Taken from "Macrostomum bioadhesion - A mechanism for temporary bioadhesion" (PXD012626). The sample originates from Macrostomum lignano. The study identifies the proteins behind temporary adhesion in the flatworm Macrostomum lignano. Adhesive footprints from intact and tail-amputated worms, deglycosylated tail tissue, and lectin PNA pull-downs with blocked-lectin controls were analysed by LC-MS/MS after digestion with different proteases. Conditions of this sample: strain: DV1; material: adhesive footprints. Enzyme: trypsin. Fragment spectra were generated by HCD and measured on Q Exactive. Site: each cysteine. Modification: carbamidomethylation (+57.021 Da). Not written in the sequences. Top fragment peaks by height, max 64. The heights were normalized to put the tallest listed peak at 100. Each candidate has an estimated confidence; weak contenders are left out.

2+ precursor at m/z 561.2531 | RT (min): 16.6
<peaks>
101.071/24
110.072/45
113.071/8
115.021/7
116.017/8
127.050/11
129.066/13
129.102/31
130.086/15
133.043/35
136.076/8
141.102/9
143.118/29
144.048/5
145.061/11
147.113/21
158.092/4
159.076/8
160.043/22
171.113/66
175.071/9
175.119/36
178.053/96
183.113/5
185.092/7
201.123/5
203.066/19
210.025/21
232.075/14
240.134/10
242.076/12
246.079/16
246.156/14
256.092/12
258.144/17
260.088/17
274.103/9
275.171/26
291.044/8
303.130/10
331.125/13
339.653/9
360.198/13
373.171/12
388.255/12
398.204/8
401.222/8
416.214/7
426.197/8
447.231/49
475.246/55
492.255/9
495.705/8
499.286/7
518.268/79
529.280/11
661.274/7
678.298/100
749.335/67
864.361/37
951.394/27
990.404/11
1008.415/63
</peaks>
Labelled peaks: y1 at 175.119 | y2 at 246.156 | y3 at 360.198 | y4 at 447.231 | y5 at 518.268 | y6 at 678.298 | y6(2+) at 339.653 | y7 at 749.335 | y8 at 864.361 | y9 at 951.394 | y10 at 1008.415 | b2 at 171.113 | b3 at 258.144 | b4 at 373.171 | y1-NH3 at 158.092 | y6-NH3 at 661.274 | y10-H2O at 990.404 | y10-H2O(2+) at 495.705 | b3-H2O at 240.134 | b5-H2O at 426.197 | a2 at 143.118 | GS-H2O internal at 127.050 | GS internal at 145.061 | AS internal at 159.076 | SD-CO internal at 175.071 | SD internal at 203.066 | AC internal at 232.075 | GSD-H2O internal at 242.076 | SDA-H2O internal at 256.092 | GSD internal at 260.088 | SDA internal at 274.103 | GSDA internal at 331.125 | imm. C(cam) at 133.043
Sequence: LGSDACASNAR - very strong, 99%
Share of listed intensity explained: 61%; Stretches of unproven order: none